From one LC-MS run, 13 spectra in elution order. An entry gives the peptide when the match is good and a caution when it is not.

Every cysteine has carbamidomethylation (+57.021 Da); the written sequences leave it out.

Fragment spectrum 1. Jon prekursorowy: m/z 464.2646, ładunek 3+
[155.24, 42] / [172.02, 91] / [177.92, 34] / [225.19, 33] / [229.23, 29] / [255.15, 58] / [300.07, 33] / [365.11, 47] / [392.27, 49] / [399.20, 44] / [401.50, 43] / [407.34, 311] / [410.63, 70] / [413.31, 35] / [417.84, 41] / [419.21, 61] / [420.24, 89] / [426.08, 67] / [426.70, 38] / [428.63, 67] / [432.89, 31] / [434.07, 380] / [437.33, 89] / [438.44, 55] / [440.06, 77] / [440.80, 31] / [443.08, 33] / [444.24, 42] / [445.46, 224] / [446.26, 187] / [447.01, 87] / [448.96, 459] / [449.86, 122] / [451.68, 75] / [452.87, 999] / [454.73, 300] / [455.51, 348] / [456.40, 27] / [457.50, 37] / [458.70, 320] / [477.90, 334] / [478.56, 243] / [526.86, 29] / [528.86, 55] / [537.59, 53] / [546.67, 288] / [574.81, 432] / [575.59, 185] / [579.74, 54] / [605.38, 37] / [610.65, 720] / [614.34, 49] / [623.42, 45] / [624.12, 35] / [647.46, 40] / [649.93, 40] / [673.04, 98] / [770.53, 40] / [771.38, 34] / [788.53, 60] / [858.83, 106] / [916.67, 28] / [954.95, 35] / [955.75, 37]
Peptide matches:
* GNAGHPASIKPITK: moderate, 80%
* something else: very weak, 20%
Annotated peaks: b2+ 172.02; b3-H2O+ 225.19; y12+++ 407.34; b5-NH3+ 420.24; b5+ 437.33; y13+++ 445.46; y9++ 477.90; y10++ 546.67; y11++ 574.81; b7+ 605.38; y12++ 610.65

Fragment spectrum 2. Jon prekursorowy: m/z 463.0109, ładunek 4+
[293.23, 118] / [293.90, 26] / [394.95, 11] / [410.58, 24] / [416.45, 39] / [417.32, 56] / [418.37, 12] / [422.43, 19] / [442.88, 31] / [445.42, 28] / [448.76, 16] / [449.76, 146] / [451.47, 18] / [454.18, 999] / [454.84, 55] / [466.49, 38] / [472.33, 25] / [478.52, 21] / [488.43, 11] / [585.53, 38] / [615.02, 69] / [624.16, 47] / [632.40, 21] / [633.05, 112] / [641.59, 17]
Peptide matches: unknown

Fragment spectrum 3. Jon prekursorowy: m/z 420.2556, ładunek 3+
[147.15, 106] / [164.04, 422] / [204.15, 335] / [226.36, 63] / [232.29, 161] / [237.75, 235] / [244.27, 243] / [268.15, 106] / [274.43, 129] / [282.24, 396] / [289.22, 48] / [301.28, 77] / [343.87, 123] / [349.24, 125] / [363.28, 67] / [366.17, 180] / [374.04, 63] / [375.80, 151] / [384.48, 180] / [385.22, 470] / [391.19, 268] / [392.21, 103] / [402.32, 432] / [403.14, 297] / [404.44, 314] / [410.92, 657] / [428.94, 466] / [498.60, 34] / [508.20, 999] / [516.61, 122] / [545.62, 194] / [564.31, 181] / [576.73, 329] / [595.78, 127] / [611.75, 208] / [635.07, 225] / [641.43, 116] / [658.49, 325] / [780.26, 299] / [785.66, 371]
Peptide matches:
* YVKPLLAAEVR: very strong, 99%
Annotated peaks: y4++ 237.75; y2+ 274.43; b5++ 301.28; a3+ 363.28; y10+++ 366.17; b7-H2O++ 384.48; b3+ 391.19; b8++ 428.94; y6-NH3+ 641.43; y6+ 658.49; b7+ 785.66

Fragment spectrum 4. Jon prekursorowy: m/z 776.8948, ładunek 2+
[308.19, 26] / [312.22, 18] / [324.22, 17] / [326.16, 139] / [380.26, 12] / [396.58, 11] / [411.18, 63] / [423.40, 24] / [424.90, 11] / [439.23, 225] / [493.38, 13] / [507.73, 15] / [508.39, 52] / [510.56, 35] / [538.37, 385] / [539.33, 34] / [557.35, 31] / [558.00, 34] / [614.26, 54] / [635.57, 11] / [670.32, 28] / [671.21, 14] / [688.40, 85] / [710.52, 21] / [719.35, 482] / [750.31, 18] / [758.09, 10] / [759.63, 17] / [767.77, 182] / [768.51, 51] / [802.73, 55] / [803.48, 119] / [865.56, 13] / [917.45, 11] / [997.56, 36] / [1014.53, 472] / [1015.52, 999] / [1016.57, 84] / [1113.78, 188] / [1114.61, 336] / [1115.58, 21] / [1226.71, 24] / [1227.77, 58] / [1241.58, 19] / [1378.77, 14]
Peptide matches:
* DPIIVPDN[Deamidated]NYVHR: very strong, 98%
Annotated peaks: b3-H2O+ 308.19; y2+ 312.22; b3+ 326.16; b4+ 439.23; y8++ 508.39; a5+ 510.56; b5+ 538.37; b5+ isotope 539.33; y4-NH3+ 557.35; y9++ 558.00; y10++ 614.26; y5-H2O+ 670.32; y5-H2O+ isotope 671.21; y5+ 688.40; y12-H2O++ 710.52; y12++ 719.35; prec-H2O++ 767.77; y6+ 803.48; b8+ 865.56; y8-H2O+ 997.56; y8+ 1015.52; y8+ isotope 1016.57; y9+ 1114.61; y9+ isotope 1115.58; y10+ 1227.77; b12+ 1378.77

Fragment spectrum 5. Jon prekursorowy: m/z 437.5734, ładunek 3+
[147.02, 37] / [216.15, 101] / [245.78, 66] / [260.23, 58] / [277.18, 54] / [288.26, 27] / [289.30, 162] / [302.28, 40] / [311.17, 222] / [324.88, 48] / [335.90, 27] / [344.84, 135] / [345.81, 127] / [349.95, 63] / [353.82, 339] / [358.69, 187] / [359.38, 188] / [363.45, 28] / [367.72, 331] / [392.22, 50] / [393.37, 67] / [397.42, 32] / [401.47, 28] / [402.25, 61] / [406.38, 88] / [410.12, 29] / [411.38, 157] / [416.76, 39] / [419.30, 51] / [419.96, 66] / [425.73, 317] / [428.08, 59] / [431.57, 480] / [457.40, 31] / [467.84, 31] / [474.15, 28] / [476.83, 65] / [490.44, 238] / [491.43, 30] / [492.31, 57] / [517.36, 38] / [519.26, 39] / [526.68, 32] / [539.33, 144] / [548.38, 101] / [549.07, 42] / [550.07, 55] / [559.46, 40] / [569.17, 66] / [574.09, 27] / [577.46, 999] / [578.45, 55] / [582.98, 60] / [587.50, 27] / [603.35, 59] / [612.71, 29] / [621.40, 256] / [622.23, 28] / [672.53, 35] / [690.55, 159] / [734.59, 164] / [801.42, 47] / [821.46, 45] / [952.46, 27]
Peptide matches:
* SKFEELSMVLK: very strong, 99%
Annotated peaks: b2+ 216.15; y4++ 245.78; y2+ 260.23; y5++ 289.30; b5++ 311.17; b6-H2O++ 358.69; y3+ 359.38; b3+ 363.45; b6++ 367.72; b7++ 411.38; prec-H2O+++ 431.57; b8++ 476.83; y4+ 490.44; y4+ isotope 491.43; b4+ 492.31; y9-H2O++ 539.33; y9++ 548.38; y5-H2O+ 559.46; y5+ 577.46; y5+ isotope 578.45; b10++ 582.98; b5+ 621.40; b5+ isotope 622.23; y6-H2O+ 672.53; y6+ 690.55; b6+ 734.59; b7+ 821.46; b8+ 952.46

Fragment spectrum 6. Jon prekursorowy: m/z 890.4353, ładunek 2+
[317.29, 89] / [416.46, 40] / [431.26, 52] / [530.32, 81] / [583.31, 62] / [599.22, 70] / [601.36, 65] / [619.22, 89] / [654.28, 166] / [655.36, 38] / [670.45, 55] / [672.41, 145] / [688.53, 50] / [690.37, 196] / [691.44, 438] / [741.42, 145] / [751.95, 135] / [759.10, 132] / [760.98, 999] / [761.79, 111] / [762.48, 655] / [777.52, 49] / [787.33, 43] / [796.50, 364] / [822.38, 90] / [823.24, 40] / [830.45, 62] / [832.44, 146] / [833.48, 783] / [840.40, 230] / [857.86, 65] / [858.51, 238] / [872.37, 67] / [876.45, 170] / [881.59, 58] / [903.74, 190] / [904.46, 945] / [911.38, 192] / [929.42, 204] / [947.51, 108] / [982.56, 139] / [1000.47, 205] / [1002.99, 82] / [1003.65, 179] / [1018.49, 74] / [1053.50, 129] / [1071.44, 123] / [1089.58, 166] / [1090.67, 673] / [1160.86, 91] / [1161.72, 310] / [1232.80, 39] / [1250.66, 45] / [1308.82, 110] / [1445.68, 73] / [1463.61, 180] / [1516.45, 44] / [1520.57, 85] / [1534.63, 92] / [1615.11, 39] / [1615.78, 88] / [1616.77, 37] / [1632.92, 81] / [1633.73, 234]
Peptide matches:
* STAPDFASVAAACN[Deamidated]VAVK: very strong, 98%
Annotated peaks: y3+ 317.29; y4+ 416.46; b6-H2O+ 601.36; b6+ 619.22; b7-H2O+ 672.41; b7+ 690.37; y6+ 691.44; y15-H2O++ 751.95; y15++ 760.98; y7+ 762.48; b8+ 777.52; y16++ 796.50; y8+ 833.48; b9-H2O+ 858.51; b9+ 876.45; prec-H2O++ 881.59; y9+ 904.46; b10-H2O+ 929.42; b10+ 947.51; b11-H2O+ 1000.47; y10+ 1003.65; b11+ 1018.49; b12+ 1089.58; y11+ 1090.67; y12+ 1161.72; y13+ 1308.82; b15-H2O+ 1445.68; b15+ 1463.61; b16+ 1534.63; b17-H2O+ 1615.78; b17+ 1633.73

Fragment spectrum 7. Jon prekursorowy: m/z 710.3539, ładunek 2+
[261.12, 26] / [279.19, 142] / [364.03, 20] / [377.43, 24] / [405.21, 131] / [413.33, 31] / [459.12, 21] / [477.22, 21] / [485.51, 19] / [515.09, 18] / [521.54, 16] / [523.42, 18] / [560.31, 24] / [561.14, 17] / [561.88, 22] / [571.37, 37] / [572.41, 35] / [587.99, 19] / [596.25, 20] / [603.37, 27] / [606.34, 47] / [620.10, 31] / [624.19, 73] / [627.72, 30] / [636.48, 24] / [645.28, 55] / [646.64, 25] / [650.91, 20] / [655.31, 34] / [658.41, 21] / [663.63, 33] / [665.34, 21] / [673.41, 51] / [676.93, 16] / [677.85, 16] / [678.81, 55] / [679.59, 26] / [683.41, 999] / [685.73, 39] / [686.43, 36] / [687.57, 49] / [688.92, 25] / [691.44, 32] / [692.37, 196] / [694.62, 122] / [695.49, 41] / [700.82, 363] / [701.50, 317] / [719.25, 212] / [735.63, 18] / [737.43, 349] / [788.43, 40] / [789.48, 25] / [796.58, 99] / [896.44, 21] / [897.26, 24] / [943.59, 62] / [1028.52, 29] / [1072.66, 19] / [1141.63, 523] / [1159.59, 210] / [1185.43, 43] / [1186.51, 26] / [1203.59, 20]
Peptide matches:
* IM[Oxidation]SEFIPGHIPY: very strong, 99%
Annotated peaks: y2+ 279.19; b4+ 477.22; a5+ 596.25; b5-H2O+ 606.34; b5+ 624.19; y6+ 683.41; prec-H2O++ 701.50; b6-H2O+ 719.25; b6+ 737.43; y7+ 796.58; y8+ 943.59; b9+ 1028.52; b10+ 1141.63; y10+ 1159.59

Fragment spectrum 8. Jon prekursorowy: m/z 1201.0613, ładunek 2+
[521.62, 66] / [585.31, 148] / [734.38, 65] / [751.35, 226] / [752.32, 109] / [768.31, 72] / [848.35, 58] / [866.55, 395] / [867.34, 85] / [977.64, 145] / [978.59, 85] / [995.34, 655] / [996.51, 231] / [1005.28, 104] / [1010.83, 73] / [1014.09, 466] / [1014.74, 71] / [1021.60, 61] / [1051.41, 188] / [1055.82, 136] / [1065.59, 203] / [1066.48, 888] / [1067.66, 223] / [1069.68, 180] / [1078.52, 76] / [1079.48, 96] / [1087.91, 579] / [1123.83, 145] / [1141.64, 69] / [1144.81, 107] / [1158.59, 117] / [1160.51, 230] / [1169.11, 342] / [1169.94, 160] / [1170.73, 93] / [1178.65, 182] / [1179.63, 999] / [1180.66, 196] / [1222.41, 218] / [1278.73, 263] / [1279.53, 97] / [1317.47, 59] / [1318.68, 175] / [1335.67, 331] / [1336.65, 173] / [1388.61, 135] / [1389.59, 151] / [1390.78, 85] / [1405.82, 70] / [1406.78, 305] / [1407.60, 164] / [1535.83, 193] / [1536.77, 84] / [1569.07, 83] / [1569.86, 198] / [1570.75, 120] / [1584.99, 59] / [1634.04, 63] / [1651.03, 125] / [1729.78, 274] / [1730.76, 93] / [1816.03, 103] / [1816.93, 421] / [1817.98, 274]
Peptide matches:
* INM[Oxidation]PLSCYQVLAQ[Deamidated]DCTTELK: moderate, 80%
* something else: very weak, 20%
Annotated peaks: b5+ 585.31; y6-NH3+ 734.38; y6+ 751.35; y6+ isotope 752.32; y7-H2O+ 848.35; y7+ 866.55; b8-H2O+ or y8-H2O+ 977.64; y8+ or b8+ 995.34; y17++ 1014.09; y9+ 1066.48; y9+ isotope 1067.66; y18-H2O++ 1078.52; y18++ 1087.91; y19++ 1144.81; y10+ 1179.63; y10+ isotope 1180.66; b10+ 1222.41; y11+ 1278.73; y11+ isotope 1279.53; b11-H2O+ 1317.47; b11-NH3+ 1318.68; b11+ 1335.67; b11+ isotope 1336.65; b12-H2O+ or y12-H2O+ 1388.61; b12-NH3+ or y12-NH3+ 1389.59; y12+ 1406.78; y12+ isotope 1407.60; b13+ 1535.83; b13+ isotope 1536.77; y13+ 1569.86; y13+ isotope 1570.75; b14-NH3+ 1634.04; b14+ 1651.03; y14+ 1729.78; y14+ isotope 1730.76; y15+ 1816.93; y15+ isotope 1817.98

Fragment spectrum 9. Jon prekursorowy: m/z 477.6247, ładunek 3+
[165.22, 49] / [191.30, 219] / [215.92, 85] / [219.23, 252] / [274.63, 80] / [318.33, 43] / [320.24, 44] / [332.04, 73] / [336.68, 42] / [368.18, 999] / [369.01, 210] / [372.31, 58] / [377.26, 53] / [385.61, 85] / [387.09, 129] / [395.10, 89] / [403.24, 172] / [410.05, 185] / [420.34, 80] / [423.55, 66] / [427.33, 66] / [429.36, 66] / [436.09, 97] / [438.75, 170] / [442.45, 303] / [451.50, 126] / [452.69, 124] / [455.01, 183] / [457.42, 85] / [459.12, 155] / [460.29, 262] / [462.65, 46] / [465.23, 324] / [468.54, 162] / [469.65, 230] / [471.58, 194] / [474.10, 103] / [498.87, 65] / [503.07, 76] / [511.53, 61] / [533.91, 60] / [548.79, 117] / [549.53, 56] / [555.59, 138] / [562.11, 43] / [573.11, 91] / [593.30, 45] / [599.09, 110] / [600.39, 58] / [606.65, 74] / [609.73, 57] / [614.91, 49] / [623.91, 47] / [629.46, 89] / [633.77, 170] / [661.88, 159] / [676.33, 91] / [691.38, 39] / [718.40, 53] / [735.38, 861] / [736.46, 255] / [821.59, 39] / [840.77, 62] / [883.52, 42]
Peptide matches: unidentified

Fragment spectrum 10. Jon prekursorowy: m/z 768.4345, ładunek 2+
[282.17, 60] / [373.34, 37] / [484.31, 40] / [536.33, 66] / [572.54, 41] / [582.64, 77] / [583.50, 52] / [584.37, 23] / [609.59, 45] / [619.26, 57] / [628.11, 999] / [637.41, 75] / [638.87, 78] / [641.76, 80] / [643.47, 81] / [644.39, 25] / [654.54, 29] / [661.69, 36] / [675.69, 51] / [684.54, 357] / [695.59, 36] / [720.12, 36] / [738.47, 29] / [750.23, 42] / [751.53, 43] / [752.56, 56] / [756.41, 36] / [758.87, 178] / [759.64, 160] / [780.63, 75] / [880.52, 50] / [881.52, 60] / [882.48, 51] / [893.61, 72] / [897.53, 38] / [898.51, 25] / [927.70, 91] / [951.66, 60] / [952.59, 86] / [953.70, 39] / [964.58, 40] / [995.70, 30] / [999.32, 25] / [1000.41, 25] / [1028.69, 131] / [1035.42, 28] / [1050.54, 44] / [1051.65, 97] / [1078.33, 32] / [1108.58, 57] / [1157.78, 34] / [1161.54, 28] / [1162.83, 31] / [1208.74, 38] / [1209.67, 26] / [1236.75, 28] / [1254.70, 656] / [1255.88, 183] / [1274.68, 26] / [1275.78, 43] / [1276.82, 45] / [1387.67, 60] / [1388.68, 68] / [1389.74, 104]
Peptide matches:
* PALPETFHAAQLLK: very strong, 99%
Annotated peaks: b3+ 282.17; y3+ 373.34; y4-NH3+ 484.31; y5+ 572.54; b6+ 609.59; y11++ 628.11; y6+ 643.47; y6+ isotope 644.39; y12++ 684.54; y13++ 720.12; b7-H2O+ 738.47; b7+ 756.41; y7+ 780.63; b8+ 893.61; y8+ 927.70; b9+ 964.58; y9+ 1028.69; y10+ 1157.78; y11-H2O+ 1236.75; y11+ 1254.70; y11+ isotope 1255.88; b12+ 1276.82; b13+ 1389.74

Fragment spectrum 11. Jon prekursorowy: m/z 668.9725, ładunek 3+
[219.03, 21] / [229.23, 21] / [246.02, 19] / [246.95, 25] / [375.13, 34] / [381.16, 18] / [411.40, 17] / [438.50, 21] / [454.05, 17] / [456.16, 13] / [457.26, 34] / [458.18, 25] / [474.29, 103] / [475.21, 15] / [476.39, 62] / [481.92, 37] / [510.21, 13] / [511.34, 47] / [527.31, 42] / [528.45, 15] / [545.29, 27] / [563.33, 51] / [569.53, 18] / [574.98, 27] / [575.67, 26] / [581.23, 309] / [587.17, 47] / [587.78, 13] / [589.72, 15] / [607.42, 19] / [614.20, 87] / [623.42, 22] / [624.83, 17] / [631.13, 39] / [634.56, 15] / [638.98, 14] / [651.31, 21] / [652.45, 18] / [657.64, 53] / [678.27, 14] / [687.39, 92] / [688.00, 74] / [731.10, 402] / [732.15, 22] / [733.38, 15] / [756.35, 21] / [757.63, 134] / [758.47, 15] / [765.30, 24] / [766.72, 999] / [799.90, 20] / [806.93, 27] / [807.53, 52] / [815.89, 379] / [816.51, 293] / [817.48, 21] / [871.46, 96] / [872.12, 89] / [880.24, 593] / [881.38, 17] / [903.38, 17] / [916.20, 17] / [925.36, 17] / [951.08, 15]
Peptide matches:
* NMQ[Deamidated]VASFTYSHMMSLTR: weak, 55%
* N[Deamidated]MQVASFTYSHMMSLTR: weak, 40%
Same sequence; the site is what is uncertain.
Annotated peaks, assuming the first: b3+ 375.13; b4-NH3+ 457.26; b4+ 474.29; b4+ isotope 475.21; y4+ 476.39; b5-H2O+ 527.31; b5-H2O+ isotope 528.45; b5+ 545.29; y9++ 563.33; b6-H2O+ or y10++ 614.20; y11++ 687.39; y12++ 731.10; b13-H2O++ 756.35; y13-H2O++ 757.63; b13++ 765.30; y13++ 766.72; y14-H2O++ 806.93; y14++ 815.89; y15-H2O++ 871.46; y15++ or b8+ 880.24

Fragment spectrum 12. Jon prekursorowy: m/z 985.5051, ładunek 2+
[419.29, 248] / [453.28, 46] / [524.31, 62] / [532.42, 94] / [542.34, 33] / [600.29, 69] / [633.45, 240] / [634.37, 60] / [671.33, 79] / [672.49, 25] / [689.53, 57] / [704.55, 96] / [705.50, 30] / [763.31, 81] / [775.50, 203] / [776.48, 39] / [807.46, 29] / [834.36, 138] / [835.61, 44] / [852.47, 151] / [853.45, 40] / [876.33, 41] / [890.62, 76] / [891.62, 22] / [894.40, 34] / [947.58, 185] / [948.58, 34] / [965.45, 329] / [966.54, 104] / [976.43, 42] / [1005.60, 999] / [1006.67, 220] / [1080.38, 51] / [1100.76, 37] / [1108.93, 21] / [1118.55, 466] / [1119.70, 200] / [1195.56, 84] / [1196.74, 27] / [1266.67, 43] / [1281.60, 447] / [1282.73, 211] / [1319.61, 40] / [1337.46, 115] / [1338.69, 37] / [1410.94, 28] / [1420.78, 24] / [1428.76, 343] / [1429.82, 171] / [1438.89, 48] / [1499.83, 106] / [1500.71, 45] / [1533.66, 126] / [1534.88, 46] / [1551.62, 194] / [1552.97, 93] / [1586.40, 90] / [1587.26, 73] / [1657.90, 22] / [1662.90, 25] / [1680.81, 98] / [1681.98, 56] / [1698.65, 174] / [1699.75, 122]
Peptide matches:
* IGAAASAFYIN[Deamidated]DAATLFPR: very strong, 99%
Annotated peaks: y3+ 419.29; b6-H2O+ 453.28; b7-H2O+ 524.31; y4+ 532.42; b7+ 542.34; y5+ 633.45; y5+ isotope 634.37; b8-H2O+ 671.33; b8-H2O+ isotope 672.49; b8+ 689.53; y6+ 704.55; y6+ isotope 705.50; y7+ 775.50; y7+ isotope 776.48; b9-H2O+ 834.36; b9+ 852.47; b9+ isotope 853.45; y8+ 890.62; y8+ isotope 891.62; b10-H2O+ 947.58; b10-H2O+ isotope 948.58; b10+ 965.45; b10+ isotope 966.54; y9+ 1005.60; y9+ isotope 1006.67; b11+ 1080.38; y10-H2O+ 1100.76; y10+ 1118.55; y10+ isotope 1119.70; b12+ 1195.56; b12+ isotope 1196.74; b13+ 1266.67; y11+ 1281.60; y11+ isotope 1282.73; b14-H2O+ 1319.61; b14+ 1337.46; b15-H2O+ 1420.78; y12+ 1428.76; y12+ isotope 1429.82; b15+ 1438.89; y13+ 1499.83; y13+ isotope 1500.71; b16-H2O+ 1533.66; b16+ 1551.62; y15+ 1657.90; b17-H2O+ 1680.81; b17+ 1698.65; b17+ isotope 1699.75

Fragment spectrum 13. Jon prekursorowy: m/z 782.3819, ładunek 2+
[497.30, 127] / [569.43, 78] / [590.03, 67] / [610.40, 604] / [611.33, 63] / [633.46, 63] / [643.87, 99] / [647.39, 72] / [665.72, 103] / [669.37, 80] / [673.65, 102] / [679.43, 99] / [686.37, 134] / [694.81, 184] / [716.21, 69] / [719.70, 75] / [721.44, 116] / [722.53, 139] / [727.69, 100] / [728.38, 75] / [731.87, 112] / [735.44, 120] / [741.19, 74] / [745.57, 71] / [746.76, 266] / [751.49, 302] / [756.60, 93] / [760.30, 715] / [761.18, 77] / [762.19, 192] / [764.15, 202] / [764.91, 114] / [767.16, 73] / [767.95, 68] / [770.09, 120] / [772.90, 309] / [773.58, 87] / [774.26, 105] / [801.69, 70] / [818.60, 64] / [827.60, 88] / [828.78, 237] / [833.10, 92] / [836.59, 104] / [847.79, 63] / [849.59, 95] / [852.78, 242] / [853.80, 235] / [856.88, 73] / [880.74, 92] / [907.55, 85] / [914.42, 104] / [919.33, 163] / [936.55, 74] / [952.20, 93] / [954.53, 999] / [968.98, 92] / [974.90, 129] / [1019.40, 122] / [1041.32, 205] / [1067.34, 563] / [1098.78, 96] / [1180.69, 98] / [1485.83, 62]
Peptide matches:
* LGVNLPCSLPFESM: very weak, 35%
* something else: moderate, 65%
Annotated peaks: b5+ 497.30; y5+ 610.40; y5+ isotope 611.33; prec-H2O++ 772.90; b9-H2O+ 936.55; b9+ 954.53; y9+ 1067.34; y10+ or b11-H2O+ 1180.69

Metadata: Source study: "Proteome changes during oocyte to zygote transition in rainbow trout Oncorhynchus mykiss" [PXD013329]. Sample from Oncorhynchus mykiss. The study measures proteome changes in rainbow trout eggs across the oocyte-to-zygote transition using label-free quantification. Eggs from six females were sampled unfertilized and at 50 min, 200 min and 15 h after fertilization. Sample details: material: egg; extract: 1% SDS lysate, in-gel trypsin digest. Proteins were subjected to digestion with trypsin. The measurements used LTQ Orbitrap Elite as the mass spectrometer and CID for fragmentation. Fragments were measured at unit resolution, so match them within 0.5 m/z.